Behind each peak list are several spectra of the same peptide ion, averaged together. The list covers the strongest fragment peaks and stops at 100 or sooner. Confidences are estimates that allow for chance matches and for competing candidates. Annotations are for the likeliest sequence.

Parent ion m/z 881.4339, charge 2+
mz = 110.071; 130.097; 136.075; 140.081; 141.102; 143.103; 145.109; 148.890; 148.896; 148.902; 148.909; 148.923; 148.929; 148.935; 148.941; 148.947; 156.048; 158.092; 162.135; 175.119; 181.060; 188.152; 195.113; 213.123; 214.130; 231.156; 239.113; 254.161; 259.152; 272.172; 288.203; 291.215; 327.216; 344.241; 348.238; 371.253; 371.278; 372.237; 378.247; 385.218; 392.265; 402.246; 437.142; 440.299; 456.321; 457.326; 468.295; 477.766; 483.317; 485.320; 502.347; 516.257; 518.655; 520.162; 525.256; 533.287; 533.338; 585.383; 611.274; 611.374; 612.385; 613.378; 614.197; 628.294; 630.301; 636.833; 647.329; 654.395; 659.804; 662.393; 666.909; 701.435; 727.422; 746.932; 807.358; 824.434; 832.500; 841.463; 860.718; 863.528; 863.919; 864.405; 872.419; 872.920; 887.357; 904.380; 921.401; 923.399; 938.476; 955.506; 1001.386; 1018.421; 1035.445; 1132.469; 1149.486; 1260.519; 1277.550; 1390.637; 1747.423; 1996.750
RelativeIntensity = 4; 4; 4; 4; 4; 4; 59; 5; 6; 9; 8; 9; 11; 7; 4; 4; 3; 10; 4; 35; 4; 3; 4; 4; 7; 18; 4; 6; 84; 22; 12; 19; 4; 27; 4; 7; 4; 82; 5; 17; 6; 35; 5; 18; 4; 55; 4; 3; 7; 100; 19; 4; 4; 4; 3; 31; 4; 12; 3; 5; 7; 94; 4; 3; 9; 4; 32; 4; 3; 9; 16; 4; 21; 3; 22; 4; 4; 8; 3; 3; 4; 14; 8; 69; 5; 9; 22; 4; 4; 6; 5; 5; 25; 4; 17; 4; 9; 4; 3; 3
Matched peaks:
mz,ion
175.119,y1
288.203,y2
402.246,y3
533.287,y4
647.329,y5
807.358,y6
921.401,y7
1035.445,y8
1149.486,y9
1277.550,y10
1390.637,y11
259.152,b1
372.237,b2
485.320,b3
613.378,b4
727.422,b5
841.463,b6
955.506,b7
158.092,y1-NH3
385.218,y3-NH3
516.257,y4-NH3
630.301,y5-NH3
904.380,y7-NH3
1018.421,y8-NH3
1132.469,y9-NH3
1260.519,y10-NH3
468.295,b3-NH3
824.434,b6-NH3
938.476,b7-NH3
231.156,a1
344.241,a2
457.326,a3
585.383,a4
872.920,prec-NH3(2+)
520.162,int(NC(+57.02)NM)
145.109,tag ion
Sequence: (+144.10)-NLLQNNNC(+57.02)NMNIR, 99%
Mods: an iTRAQ 4-plex tag on the N-terminus and carbamidomethylation on C8
Monoisotopic mass: 1760.8532 Da
Intensity explained: 71%
Order taken from the database: none

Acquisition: Species of origin: Plasmodium falciparum. Peptide fragmentation: HCD.